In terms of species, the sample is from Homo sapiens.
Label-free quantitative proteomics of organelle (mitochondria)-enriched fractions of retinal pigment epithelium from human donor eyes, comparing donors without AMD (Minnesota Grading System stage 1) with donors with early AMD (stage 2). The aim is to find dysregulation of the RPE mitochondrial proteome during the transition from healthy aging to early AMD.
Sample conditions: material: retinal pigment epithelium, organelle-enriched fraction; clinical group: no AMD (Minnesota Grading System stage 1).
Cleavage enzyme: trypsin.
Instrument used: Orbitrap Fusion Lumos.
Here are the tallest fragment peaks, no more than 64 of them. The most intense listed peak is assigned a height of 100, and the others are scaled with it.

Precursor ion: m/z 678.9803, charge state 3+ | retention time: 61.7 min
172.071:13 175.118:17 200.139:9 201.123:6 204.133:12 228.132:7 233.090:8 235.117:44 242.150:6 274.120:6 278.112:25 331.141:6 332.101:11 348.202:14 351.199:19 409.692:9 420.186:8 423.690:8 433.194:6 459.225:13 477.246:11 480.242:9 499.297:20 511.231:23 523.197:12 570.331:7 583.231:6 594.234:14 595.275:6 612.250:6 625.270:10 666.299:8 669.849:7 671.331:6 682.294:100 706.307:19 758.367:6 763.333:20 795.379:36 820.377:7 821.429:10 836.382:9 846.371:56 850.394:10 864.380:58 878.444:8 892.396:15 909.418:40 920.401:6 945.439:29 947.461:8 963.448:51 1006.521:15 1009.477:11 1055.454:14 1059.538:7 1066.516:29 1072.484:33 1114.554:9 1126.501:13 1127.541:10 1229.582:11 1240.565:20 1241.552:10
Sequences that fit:
* PHIENDGTVYNIGNC[Carbamidomethyl]FGK, 99%
Mods: carbamidomethylation on C15
Molecular formula: C88H131N25O29S
Theoretical neutral mass: 2033.9265 Da
Bonds covered: 14 of 17
Taxon: Homo sapiens
Measured neutral mass: 2033.919 Da
Stretches of unproven order: P1-H2, N5-D6, G17-K18
Peak identities: 172.071 (int GN); 200.139 (int NI-CO); 201.123 (int TV); 204.133 (y2); 228.132 (int NI); 235.117 (b2); 278.112 (int YN); 332.101 (int GNC[Carbamidomethyl]); 348.202 (b3); 351.199 (y3); 423.690 (b8-H2O^2+); 477.246 (b4); 511.231 (y4); 625.270 (y5); 682.294 (y6); 706.307 (b6); 763.333 (b7); 795.379 (y7); 836.382 (a8); 846.371 (b8-H2O); 864.380 (b8); 892.396 (y8-NH3); 909.418 (y8); 945.439 (b9-H2O); 963.448 (b9); 1055.454 (y9-NH3); 1072.484 (y9); 1126.501 (b10); 1240.565 (b11)